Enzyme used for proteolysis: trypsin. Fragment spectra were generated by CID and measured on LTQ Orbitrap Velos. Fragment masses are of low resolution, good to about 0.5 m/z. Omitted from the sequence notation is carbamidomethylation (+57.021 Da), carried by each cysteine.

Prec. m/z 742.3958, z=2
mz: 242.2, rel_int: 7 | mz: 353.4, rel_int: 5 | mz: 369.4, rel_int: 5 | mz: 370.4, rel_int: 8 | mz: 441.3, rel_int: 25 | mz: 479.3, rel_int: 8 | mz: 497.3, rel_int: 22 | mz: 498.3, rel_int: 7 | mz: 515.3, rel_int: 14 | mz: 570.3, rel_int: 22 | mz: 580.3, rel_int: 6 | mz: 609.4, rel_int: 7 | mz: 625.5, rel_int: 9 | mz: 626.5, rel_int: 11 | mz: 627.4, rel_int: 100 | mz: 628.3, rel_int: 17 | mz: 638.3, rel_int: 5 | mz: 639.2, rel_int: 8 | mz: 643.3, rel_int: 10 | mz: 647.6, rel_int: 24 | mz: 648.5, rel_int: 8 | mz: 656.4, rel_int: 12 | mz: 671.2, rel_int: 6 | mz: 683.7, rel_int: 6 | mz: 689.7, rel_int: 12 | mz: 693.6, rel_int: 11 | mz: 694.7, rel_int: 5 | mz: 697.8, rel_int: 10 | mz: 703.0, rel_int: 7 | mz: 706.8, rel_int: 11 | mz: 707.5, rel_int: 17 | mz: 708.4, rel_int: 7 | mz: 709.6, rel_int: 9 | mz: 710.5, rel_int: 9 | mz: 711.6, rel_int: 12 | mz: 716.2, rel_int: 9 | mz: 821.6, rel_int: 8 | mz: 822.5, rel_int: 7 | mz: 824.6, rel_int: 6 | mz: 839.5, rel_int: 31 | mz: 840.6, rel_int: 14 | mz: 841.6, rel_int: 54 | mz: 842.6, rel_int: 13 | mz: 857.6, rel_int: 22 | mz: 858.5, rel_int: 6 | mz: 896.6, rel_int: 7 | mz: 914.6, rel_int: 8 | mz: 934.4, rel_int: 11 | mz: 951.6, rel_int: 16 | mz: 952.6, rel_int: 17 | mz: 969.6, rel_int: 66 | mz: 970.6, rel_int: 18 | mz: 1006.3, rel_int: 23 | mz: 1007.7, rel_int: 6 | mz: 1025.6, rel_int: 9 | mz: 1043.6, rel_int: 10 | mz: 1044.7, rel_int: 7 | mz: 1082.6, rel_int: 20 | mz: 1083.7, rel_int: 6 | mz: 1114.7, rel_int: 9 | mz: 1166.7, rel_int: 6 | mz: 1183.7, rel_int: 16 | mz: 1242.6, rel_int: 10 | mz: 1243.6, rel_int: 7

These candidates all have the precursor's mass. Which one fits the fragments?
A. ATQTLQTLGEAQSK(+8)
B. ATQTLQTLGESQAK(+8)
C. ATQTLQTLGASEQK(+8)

Final answer: A, ATQTLQTLGEAQSK(+8).

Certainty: near certain
Explained peaks: 242.2 = y2; 370.4 = y3; 441.3 = y4; 570.3 = y5; 627.4 = y6; 841.6 = y8; 969.6 = y9; 1082.6 = y10; 1183.7 = y11; 656.4 = y12^2; 515.3 = b5; 643.3 = b6; 857.6 = b8; 914.6 = b9; 1043.6 = b10; 1114.7 = b11; 1242.6 = b12; 353.4 = y3-NH3; 609.4 = y6-H2O; 824.6 = y8-NH3; 1166.7 = y11-NH3; 647.6 = y12-H2O^2; 497.3 = b5-H2O; 625.5 = b6-H2O; 839.5 = b8-H2O; 896.6 = b9-H2O; 1025.6 = b10-H2O; 628.3 = y6 isotope; 842.6 = y8 isotope; 858.5 = b8 isotope; 970.6 = y9 isotope; 1044.7 = b10 isotope; 1083.7 = y10 isotope; 1243.6 = b12 isotope